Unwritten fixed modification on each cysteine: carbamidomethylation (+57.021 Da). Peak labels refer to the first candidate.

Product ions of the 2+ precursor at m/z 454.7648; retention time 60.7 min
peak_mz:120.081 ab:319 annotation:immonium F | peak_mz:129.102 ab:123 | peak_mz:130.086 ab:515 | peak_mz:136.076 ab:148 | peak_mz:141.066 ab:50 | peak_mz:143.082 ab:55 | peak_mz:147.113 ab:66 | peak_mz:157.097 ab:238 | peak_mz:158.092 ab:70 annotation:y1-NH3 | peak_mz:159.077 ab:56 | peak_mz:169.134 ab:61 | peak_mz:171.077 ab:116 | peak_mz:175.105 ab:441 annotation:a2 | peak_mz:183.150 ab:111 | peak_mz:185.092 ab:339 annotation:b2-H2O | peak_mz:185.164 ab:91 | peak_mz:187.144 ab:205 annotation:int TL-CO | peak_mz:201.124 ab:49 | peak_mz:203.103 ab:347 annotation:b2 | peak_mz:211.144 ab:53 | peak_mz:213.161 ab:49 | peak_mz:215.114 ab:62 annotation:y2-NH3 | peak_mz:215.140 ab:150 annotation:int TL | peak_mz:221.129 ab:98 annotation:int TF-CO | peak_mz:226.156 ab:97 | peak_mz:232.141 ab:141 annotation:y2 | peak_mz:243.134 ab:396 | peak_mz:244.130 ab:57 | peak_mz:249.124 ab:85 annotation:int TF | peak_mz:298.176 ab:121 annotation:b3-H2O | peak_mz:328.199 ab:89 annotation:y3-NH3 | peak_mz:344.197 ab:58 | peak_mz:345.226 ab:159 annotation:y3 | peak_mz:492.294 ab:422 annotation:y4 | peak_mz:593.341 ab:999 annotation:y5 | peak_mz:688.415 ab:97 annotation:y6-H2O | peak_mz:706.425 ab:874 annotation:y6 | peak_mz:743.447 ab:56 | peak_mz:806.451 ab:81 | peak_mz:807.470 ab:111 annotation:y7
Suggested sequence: TTLTFLGR
Confidence in the match: very high, 99%
Mods: none; Chemical formula: C41H69N11O12; Calculated monoisotopic mass: 907.5127 Da; Share of listed intensity explained: 67%; Bonds covered: 6 of 7; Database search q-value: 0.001; Measured neutral mass: 907.515 Da

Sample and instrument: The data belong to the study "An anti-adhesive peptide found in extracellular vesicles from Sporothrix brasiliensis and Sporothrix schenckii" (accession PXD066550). The sample was sourced from Sporothrix sp. The sample was digested using trypsin. Spectra were acquired by HCD fragmentation; the instrument was Orbitrap Exploris 480.